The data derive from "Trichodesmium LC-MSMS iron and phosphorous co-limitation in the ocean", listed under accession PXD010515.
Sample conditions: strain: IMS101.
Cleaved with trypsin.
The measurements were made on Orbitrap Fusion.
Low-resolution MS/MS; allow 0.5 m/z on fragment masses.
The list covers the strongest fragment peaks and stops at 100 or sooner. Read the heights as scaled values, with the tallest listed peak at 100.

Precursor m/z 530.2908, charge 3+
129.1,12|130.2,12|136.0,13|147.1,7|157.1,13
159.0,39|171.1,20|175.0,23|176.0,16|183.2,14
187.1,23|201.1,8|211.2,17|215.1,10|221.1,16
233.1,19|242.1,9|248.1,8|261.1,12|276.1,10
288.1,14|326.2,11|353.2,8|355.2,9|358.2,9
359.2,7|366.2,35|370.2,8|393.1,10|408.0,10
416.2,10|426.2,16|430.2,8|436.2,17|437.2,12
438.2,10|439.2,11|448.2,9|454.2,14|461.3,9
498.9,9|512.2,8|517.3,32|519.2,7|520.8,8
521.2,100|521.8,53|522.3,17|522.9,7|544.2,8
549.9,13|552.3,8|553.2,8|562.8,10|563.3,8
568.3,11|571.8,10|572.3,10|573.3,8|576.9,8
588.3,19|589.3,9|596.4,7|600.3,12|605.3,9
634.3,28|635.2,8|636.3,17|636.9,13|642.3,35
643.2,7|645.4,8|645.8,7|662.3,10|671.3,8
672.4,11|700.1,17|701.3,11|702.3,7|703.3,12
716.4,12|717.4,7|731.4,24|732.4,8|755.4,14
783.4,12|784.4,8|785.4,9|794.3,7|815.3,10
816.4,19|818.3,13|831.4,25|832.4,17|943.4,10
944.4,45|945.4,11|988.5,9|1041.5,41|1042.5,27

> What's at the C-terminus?
K = lysine.

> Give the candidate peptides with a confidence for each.
DAIFTPLDKAPTATK (0.99)

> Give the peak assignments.
129.1 y1-H2O, 147.1 y1, 159.0 a2, 187.1 b2, 248.1 y2, 416.2 y8²⁺, 517.3 y5, 521.2 y10²⁺, 571.8 y11²⁺, 588.3 y6, 589.3 y6 isotope, 636.3 b12²⁺ or y12-H2O²⁺, 645.8 y12²⁺, 671.3 b13²⁺, 716.4 y7, 717.4 y7 isotope, 831.4 y8, 832.4 y8 isotope, 944.4 y9, 945.4 y9 isotope, 1041.5 y10, 1042.5 y10 isotope

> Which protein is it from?
S-methyl-5'-thioadenosine phosphorylase (mtnP, Q10YC7), residues 265 to 279.